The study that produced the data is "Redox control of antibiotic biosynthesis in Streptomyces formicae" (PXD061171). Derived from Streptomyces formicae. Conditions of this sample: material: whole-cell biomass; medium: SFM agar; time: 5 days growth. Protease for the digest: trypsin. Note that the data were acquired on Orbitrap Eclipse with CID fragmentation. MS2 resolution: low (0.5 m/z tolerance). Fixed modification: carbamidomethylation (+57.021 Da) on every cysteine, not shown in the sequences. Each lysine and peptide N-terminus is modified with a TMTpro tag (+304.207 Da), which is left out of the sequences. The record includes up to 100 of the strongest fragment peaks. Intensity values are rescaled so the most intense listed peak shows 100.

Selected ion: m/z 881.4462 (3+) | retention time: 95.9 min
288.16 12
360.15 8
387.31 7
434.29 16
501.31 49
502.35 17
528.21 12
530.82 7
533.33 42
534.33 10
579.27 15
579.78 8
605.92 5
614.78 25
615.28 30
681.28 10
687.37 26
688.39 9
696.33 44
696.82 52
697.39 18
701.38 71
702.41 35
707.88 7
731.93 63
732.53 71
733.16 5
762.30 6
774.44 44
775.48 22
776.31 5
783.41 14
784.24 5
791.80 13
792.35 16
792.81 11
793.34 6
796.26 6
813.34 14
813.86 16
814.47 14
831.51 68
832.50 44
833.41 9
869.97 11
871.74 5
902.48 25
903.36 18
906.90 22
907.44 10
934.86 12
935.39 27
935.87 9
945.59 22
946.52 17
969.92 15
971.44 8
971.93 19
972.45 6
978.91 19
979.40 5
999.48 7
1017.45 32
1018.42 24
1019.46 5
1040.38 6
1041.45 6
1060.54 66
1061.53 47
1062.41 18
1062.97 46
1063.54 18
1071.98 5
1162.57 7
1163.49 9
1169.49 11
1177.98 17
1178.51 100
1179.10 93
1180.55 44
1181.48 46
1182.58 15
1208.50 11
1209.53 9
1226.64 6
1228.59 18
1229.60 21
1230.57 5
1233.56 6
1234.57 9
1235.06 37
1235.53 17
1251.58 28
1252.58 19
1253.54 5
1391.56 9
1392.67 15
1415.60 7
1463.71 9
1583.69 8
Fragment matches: 288.16 [y(2) +LR], 387.31 [y(3) +V], 501.31 [y(4) +N], 687.37 [y(5) +W], 774.44 [y(6) +S], 831.51 [y(7) +G], 902.48 [y(8) +A], 1017.45 [y(9) +D], 1180.55 [y(10) +Y], 1251.58 [y(11) +A], 707.88 [y(12)++ +Y], 792.35 [y(14)++ +PA], 971.93 [y(17)++ +PFD], 434.29 [b(1) +E], 533.33 [b(2) +V], 701.38 [b(4) +PA], 945.59 [b(6) +PF], 1060.54 [b(7) +D], 1228.59 [b(9) +PA], 1391.56 [b(10) +Y], 696.82 [b(10)++], 731.93 [b(11)++ +A], 813.86 [b(12)++ +Y], 906.90 [b(14)++ +DA], 935.39 [b(15)++ +G], 978.91 [b(16)++ +S], 1071.98 [b(17)++ +W], 1178.51 [b(19)++ +NV], 1235.06 [b(20)++ +L], 999.48 [y(9)-H2O], 1162.57 [y(10)-H2O], 1163.49 [y(10)-NH3], 1233.56 [y(11)-H2O], 502.35 [y(4) M+1], 534.33 [b(2) M+1], 688.39 [y(5) M+1], 702.41 [b(4) M+1], 775.48 [y(6) M+1], 832.50 [y(7) M+1], 903.36 [y(8) M+1], 946.52 [b(6) M+1], 1018.42 [y(9) M+1], 1061.53 [b(7) M+1], 1252.58 [y(11) M+1]
Possible peptides:
#1 EVPAPFDPAYAYDAGSWNVLR - firm
Modifications: only the fixed ones
Formula: C117[13C]7H177N27[15N]2O35
Theoretical neutral mass: 2641.3137 Da
Precursor error: +1.1 ppm
Intensity explained: 60%
Species: Streptomyces formicae
Observed mass: 2641.317 Da